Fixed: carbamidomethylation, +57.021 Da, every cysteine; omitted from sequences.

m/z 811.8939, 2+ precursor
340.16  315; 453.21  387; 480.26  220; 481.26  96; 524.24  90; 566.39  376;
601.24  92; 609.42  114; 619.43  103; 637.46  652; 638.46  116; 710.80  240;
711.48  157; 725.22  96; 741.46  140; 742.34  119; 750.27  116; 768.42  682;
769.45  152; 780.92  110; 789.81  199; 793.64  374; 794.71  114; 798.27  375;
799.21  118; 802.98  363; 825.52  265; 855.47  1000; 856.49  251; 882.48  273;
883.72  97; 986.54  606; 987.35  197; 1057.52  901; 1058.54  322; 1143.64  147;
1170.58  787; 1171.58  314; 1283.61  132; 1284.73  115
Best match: TTHILAMGGGGFSMSR, probability 0.99
Error: +1.7 ppm | Intensity explained: 86% | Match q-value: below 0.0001 | Residues whose order the peaks leave open: G10-F12, S13-R16
Peak labels: {"340.16": "b3+", "453.21": "b4+", "480.26": "y4+", "481.26": "y4+ 13C", "566.39": "b5+", "609.42": "a6+", "619.43": "b6-H2O+", "637.46": "b6+", "638.46": "b6+ 13C", "710.80": "y14++", "741.46": "y7+", "768.42": "b7+", "769.45": "b7+ 13C", "798.27": "y8+", "799.21": "y8+ 13C", "802.98": "parent-H2O++", "825.52": "b8+", "855.47": "y9+", "856.49": "y9+ 13C", "882.48": "b9+", "986.54": "y10+", "987.35": "y10+ 13C", "1057.52": "y11+", "1058.54": "y11+ 13C", "1143.64": "b12+", "1170.58": "y12+", "1171.58": "y12+ 13C", "1283.61": "y13+", "1284.73": "y13+ 13C"}

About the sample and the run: The sample was sourced from Cutibacterium granulosum DSM 20700. Protein cleavage by trypsin. Acquired on Orbitrap Fusion Lumos with CID. Fragment tolerance: 0.5 m/z.